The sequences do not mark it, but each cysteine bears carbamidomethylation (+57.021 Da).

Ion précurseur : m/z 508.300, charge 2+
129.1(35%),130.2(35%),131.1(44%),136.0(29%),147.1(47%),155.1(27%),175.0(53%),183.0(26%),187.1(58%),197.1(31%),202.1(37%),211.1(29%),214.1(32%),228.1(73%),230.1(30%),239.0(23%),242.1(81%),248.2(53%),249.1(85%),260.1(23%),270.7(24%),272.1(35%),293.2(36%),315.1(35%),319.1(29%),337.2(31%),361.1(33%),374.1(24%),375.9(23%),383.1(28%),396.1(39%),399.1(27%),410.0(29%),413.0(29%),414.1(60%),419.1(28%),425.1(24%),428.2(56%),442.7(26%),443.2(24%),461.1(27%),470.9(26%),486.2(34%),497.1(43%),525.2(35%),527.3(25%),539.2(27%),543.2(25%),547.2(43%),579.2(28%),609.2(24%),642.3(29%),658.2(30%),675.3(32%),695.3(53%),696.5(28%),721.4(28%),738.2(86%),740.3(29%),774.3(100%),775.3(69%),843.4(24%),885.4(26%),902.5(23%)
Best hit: LQVQWITK
How sure: 0.99
Alternative assignments: none found
Modified residues: none
Monoisotopic mass: 1014.5862 Da
Matched intensity: 22%
Backbone bonds with an ion: 7 of 7
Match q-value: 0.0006
Species: Trichodesmium erythraeum
Peak labels: 774.3 (y6); 242.1 (b2); 248.2 (y2); 147.1 (y1); 547.2 (y4); 361.1 (y3); 675.3 (y5); 214.1 (a2); 658.2 (y5-NH3); 230.1 (y2-H2O); 885.4 (y7-NH3); 902.5 (y7)

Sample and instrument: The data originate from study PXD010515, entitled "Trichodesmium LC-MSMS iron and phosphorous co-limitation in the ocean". Sample organism: Trichodesmium erythraeum IMS101. The protein sample was treated with trypsin for digestion. The peptides were measured on Orbitrap Fusion. Fragment m/z values are accurate only to about 0.5.